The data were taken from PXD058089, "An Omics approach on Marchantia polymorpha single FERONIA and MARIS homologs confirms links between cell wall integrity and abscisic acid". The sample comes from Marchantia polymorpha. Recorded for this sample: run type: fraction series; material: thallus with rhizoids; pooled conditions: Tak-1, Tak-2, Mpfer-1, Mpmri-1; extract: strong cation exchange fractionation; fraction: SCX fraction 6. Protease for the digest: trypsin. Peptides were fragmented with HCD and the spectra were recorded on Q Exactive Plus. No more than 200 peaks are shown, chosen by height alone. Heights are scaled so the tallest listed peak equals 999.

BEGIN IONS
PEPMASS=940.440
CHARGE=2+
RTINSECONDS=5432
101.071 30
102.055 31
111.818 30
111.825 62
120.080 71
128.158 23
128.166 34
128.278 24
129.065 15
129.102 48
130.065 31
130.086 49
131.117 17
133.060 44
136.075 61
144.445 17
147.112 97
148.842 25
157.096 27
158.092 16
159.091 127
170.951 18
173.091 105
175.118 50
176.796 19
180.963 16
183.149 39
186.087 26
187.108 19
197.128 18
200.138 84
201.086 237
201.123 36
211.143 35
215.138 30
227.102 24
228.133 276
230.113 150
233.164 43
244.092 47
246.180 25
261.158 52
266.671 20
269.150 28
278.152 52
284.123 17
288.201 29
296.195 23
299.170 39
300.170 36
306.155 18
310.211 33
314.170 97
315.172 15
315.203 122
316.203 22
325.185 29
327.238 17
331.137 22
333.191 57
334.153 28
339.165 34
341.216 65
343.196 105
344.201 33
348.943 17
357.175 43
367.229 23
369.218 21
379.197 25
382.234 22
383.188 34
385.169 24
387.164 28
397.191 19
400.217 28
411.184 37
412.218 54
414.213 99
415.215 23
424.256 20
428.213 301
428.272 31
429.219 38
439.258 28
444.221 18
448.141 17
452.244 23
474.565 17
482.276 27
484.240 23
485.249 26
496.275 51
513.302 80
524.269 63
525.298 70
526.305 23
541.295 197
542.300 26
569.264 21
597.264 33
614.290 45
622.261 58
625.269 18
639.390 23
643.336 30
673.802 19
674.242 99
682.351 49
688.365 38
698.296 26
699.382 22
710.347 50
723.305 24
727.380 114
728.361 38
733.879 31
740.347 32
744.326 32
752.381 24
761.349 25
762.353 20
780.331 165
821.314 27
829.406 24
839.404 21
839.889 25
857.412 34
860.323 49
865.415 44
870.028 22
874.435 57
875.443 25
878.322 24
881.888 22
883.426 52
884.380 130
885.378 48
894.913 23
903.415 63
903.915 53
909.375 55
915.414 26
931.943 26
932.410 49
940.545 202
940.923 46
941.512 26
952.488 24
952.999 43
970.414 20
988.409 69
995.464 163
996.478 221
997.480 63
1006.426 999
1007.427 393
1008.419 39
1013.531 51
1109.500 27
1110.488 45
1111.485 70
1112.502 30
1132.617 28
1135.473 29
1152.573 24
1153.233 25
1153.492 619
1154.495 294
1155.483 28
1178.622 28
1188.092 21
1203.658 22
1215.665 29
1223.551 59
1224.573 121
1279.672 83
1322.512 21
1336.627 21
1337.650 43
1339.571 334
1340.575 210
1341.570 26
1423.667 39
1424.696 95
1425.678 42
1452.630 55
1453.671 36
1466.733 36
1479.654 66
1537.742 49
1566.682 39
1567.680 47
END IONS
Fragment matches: 147.112 [y1], 333.191 [y2], 622.261 [y4], 723.305 [y5], 780.331 [y6], 909.375 [y7], 1006.426 [y8], 1153.492 [y9], 1339.571 [y10], 201.086 [b2], 314.170 [b3], 428.213 [b4], 541.295 [b5], 727.380 [b6], 874.435 [b7], 129.102 [y1-18], 130.086 [y1-17], 444.221 [y3-18], 988.409 [y8-18], 1135.473 [y9-18], 411.184 [b4-17], 524.269 [b5-17], 710.347 [b6-17], 857.412 [b7-17], 173.091 [a2], 400.217 [a4], 513.302 [a5], 699.382 [a6], 200.138 [int. IN-28], 227.102 [int. PE], 228.133 [int. IN], 284.123 [int. PEG], 300.170 [int. LW], 334.153 [int. WF], 339.165 [int. EIN-18], 341.216 [int. INL], 357.175 [int. EIN], 385.169 [int. PEGT], 414.213 [int. NLW], 674.242 [int. PEGTC[+57.0215]E], 102.055 [immonium E], 120.080 [immonium F], 159.091 [immonium W], 315.172 [b3 M+1], 415.215 [int. NLW M+1], 429.219 [b4 M+1], 542.300 [b5 M+1], 875.443 [b7 M+1], 1007.427 [y8 M+1], 1154.495 [y9 M+1], 1340.575 [y10 M+1], 1341.570 [y10 M+2]
Top candidate: AEINLWFPEGTC[+57.0215]EWK (prob. 0.99)
Mods: carbamidomethylation on C12
Theoretical neutral mass: 1878.8611 Da
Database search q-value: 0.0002
Protein: nucleoside-diphosphate kinase (Mp_1g14450, A0AAF6AQ45)
Residues: 126-140
Taxon: Marchantia polymorpha
Observed mass: 1878.865 Da